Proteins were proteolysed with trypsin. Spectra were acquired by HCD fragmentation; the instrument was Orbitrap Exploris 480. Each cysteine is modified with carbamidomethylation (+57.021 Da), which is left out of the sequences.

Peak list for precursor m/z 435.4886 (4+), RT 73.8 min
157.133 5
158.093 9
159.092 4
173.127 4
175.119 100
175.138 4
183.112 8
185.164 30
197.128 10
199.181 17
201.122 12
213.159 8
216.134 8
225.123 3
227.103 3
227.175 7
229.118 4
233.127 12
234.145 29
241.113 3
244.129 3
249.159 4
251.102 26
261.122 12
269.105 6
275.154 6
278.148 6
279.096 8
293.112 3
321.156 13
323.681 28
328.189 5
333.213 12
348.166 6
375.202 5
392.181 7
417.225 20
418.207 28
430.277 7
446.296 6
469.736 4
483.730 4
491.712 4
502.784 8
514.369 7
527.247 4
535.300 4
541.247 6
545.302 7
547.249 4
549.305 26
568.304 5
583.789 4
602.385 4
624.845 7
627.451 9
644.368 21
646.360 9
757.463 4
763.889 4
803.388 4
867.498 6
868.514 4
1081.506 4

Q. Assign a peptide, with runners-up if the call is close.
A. VLDYLMHHQGVIVSK
Est. probability: 0.99

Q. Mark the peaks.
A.
ion	m/z
a2	185.164
b2	213.159
y2-H2O	216.134
y2	234.145
b3	328.189
y3	333.213
internal LDY	392.181
y4	446.296
y9++	502.784
y10++	568.304
y6	602.385
y11++	624.845
y13++	763.889
y8	867.498

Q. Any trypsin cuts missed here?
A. Missed sites: 0.

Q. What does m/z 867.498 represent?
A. m/z: 867.498 | Ion: y8 | Description: the last 8 residues (HQGVIVSK), charge 1+

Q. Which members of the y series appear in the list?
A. y2, y3, y4, y6, y8, y9, y10, y11 and y13.

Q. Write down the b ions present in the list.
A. b2 and b3.